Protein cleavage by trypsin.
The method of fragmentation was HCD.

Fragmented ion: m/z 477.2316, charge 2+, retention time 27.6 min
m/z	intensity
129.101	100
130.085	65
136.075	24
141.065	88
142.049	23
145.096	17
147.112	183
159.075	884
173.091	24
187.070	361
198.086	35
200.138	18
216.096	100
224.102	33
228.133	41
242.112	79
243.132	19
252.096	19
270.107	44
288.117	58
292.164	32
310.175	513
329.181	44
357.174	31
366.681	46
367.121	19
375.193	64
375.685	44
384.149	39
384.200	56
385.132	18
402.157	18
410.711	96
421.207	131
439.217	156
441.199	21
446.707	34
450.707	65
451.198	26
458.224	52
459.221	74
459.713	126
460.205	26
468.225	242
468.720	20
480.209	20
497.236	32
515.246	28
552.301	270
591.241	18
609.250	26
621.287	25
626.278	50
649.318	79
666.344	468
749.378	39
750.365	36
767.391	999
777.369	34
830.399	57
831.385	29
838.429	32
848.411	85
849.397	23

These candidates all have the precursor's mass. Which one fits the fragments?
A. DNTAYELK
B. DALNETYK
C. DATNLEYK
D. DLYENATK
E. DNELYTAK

C

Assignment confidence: 99%
Labelled peaks:
m/z 129.101: y1-H2O
m/z 130.085: y1-NH3
m/z 136.075: immonium Y
m/z 145.096: internal-AT-CO
m/z 147.112: y1
m/z 159.075: a2
m/z 173.091: internal-AT
m/z 187.070: b2
m/z 198.086: internal-TN-H2O
m/z 200.138: internal-NL-CO
m/z 216.096: internal-TN
m/z 228.133: internal-NL
m/z 243.132: internal-LE
m/z 270.107: b3-H2O
m/z 288.117: b3
m/z 292.164: y2-H2O
m/z 310.175: y2
m/z 329.181: internal-TNL
m/z 357.174: internal-NLE
m/z 375.193: y6-H2O 2+
m/z 375.685: y6-NH3 2+
m/z 384.149: b4-H2O
m/z 384.200: y6 2+
m/z 385.132: b4-NH3
m/z 402.157: b4
m/z 410.711: y7-H2O 2+
m/z 421.207: y3-H2O
m/z 439.217: y3
m/z 458.224: internal-TNLE
m/z 468.225: prec-H2O 2+
m/z 468.720: prec-NH3 2+
m/z 497.236: b5-H2O
m/z 515.246: b5
m/z 552.301: y4
m/z 626.278: b6-H2O
m/z 649.318: y5-NH3
m/z 666.344: y5
m/z 749.378: y6-H2O
m/z 750.365: y6-NH3
m/z 767.391: y6
m/z 838.429: y7